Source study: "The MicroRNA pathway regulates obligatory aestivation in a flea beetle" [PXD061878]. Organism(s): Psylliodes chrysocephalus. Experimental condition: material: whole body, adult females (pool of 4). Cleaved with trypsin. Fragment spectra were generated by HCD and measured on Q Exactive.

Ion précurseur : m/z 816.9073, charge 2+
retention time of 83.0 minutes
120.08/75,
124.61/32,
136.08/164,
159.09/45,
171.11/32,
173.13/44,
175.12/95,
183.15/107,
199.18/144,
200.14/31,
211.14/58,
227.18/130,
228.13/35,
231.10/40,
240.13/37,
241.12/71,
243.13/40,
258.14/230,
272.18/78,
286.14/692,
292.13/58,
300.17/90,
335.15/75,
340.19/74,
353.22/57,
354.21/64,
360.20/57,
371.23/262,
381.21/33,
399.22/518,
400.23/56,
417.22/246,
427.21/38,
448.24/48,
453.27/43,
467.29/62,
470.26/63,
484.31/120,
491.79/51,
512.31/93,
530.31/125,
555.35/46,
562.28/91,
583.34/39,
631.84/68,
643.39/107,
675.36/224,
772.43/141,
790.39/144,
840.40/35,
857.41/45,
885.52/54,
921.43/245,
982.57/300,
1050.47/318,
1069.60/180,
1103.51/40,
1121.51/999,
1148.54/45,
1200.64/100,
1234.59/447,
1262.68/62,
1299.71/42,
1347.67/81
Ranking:
1. N(+0.98)GLLIAEMDLNLC(+57.02)R (0.98)
PTMs: deamidation on N1 and carbamidomethylation on C13
Chemical formula: C68H117N19O23S2
Mass error: -0.7 ppm
Share of listed intensity explained: 63%
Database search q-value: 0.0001
Taxon: Psylliodes chrysocephalus
Stretches of unproven order: N1-L3
Peak identities: 175.12 is y1 +R, 335.15 is y2 +C(+57.02), 448.24 is y3 +L, 562.28 is y4 +N, 675.36 is y5 +L, 790.39 is y6 +D, 921.43 is y7 +M, 1050.47 is y8 +E, 1121.51 is y9 +A, 1234.59 is y10 +I, 1347.67 is y11 +L, 286.14 is b3 +N(+0.98)GL, 399.22 is b4 +L, 512.31 is b5 +I, 583.34 is b6 +A, 381.21 is b4-H2O, 258.14 is a3, 371.23 is a4, 484.31 is a5, 555.35 is a6, 171.11 is internal-GL, 199.18 is internal-LL-CO, 200.14 is internal-LN-CO, 227.18 is internal-LL, 228.13 is internal-LN